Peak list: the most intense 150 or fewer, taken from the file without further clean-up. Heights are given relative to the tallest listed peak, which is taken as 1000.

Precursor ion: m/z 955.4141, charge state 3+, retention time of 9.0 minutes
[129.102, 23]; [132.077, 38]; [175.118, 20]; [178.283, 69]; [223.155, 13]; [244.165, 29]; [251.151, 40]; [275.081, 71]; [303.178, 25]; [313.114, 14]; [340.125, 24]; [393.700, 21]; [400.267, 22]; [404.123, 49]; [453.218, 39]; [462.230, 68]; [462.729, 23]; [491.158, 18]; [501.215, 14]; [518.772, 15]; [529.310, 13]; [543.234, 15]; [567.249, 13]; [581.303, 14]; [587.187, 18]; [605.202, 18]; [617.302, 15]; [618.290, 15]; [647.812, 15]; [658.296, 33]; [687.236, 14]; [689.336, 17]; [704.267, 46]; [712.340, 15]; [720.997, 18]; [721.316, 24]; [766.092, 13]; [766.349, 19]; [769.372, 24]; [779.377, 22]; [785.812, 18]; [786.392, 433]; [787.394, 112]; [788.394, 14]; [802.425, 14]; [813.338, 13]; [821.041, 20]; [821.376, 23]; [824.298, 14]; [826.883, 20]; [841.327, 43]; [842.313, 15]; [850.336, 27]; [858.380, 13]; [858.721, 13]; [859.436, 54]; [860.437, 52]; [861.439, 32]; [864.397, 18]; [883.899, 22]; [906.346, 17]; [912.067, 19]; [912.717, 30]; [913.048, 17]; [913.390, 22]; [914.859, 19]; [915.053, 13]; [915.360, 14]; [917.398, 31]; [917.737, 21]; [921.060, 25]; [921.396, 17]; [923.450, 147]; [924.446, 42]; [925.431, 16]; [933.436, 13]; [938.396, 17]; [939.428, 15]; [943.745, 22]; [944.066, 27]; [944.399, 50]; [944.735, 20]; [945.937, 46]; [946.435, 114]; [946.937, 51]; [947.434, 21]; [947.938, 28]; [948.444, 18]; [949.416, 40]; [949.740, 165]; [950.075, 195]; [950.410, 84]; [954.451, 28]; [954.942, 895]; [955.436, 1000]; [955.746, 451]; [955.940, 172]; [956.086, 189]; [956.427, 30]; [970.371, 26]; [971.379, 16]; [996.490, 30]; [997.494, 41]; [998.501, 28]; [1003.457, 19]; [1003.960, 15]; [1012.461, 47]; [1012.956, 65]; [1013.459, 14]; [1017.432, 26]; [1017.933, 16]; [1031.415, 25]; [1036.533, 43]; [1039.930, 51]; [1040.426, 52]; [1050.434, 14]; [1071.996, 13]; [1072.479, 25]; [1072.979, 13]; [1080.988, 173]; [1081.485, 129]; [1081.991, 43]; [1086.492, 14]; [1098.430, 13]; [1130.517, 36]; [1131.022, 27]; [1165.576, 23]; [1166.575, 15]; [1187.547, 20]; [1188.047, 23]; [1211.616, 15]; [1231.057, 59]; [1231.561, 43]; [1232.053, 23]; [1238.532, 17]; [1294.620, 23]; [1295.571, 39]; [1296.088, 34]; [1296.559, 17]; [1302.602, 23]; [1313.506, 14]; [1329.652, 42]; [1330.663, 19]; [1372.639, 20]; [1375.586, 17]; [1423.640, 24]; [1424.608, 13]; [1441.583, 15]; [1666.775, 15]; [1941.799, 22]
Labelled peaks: y2 +PK 244.165 | y3 +R 400.267 | y4 +E 529.310 | y5 +C(cam) 689.336 | y6 +P 786.392 | y6++ 393.700 | y7 +H 923.450 | y7++ 462.230 | y8 +I 1036.533 | y8++ 518.772 | y9 +E 1165.576 | y10 +E 1294.620 | y10++ 647.812 | y11 +E 1423.640 | y11++ 712.340 | y13++ +TQ 826.883 | y14++ +N 883.899 | y16++ +EQ 1012.461 | y17++ +H 1080.988 | y18++ +V 1130.517 | y19++ +N 1187.547 | y20++ +S 1231.057 | y20+++ 821.041 | y21++ +E 1295.571 | y22++ +C(cam) 1375.586 | y22+++ 917.398 | b2 +NC(cam) 275.081 | b3 +E 404.123 | b4 +S 491.158 | b5 +N 605.202 | b6 +V 704.267 | b7 +H 841.327 | b8 +E 970.371 | b9 +Q 1098.430 | b11 +NT 1313.506 | b12 +Q 1441.583 | b13++ +E 785.812 | b14++ +E 850.336 | b15++ +E 914.859 | b16 +I 1941.799 | b17++ +H 1039.930 | y1-H2O 129.102 | y6-NH3 769.372 | y7-H2O++ 453.218 | y15-NH3++ 939.428 | y16-H2O++ 1003.457 | y17-H2O++ 1071.996 | y17-NH3++ 1072.479 | b5-H2O 587.187 | b6-NH3 687.236 | b7-NH3 824.298 | b15-NH3++ 906.346 | b17-NH3++ 1031.415 | precursor-H2O+++ 949.416 | precursor-NH3+++ 949.740 | int(IH-CO) 223.155 | int(IH) 251.151 | int(EEEI) 501.215 | int(PC(cam)ER) 543.234 | y7++ 13C 462.729 | y6 13C 787.394 | y6 13C2 788.394 | y20+++ 13C 821.376 | b15++ 13C 915.360 | y22+++ 13C 917.737 | y7 13C 924.446 | precursor-NH3+++ 13C 950.075 | precursor-NH3+++ 13C2 950.410 | b8 13C 971.379 | y16-H2O++ 13C 1003.960 | y16++ 13C 1012.956 | y16++ 13C2 1013.459 | b17++ 13C 1040.426 | y17-NH3++ 13C 1072.979 | y17++ 13C 1081.485 | y17++ 13C2 1081.991 | y18++ 13C 1131.022 | y9 13C 1166.575 | y19++ 13C 1188.047 | y20++ 13C 1231.561 | y20++ 13C2 1232.053
Match: NC(cam)ESNVHEQNTQEEEIHPC(cam)ERPK - 0.99
Theoretical neutral mass: 2863.2250 Da
Explained intensity: 44%
Bonds covered: 21 of 22
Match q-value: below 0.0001
Taxon: Mus musculus
Precursor neutral mass: 2863.220 Da
Stretches of unproven order: P22-K23

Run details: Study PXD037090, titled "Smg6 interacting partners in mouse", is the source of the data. The sample is from Mus musculus. enzyme=trypsin. Setup: LTQ Orbitrap Elite, HCD.